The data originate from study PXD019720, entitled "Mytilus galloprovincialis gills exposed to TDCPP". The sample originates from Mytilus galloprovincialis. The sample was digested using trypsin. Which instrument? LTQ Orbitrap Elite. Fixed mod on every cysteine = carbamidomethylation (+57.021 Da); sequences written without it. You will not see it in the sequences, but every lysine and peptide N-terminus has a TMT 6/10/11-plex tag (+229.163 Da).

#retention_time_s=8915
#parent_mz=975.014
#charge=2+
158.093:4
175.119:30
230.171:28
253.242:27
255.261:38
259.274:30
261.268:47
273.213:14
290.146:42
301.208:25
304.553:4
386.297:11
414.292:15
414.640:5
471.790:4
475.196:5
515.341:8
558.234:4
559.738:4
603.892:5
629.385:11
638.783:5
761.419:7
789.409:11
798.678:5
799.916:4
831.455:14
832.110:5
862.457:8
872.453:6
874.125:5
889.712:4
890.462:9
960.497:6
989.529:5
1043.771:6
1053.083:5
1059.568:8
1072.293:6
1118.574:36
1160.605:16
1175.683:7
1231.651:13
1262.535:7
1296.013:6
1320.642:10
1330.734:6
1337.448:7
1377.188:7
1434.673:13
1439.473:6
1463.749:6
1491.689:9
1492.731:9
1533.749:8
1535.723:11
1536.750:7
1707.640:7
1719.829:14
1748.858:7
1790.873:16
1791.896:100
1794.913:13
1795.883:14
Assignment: ALTNCTVEIVTLDDR, confident
Intensity explained: 44% | Bond coverage: 12 of 14 | Protein match: DnaJ homolog subfamily B member 13 (MGAL_10B056970, A0A8B6DBX9) | Protein's organism: Mytilus galloprovincialis | Neutral mass: 1948.013 Da
Marked peaks: y1-NH3+ 158.093, y1+ 175.119, tag ion 230.171, a1+ 273.213, y2+ 290.146, b1+ 301.208, a2+ 386.297, b2+ 414.292, internal NCTV 475.196, b3+ 515.341, b4+ 629.385, a5+ 761.419, b5+ 789.409, y7+ 831.455, b6-H2O+ 872.453, b6+ 890.462, y8+ 960.497, b7+ 989.529, y9+ 1059.568, b8+ 1118.574, y10+ 1160.605, b9+ 1231.651, y11+ 1320.642, b10+ 1330.734, y12+ 1434.673, y13+ 1535.723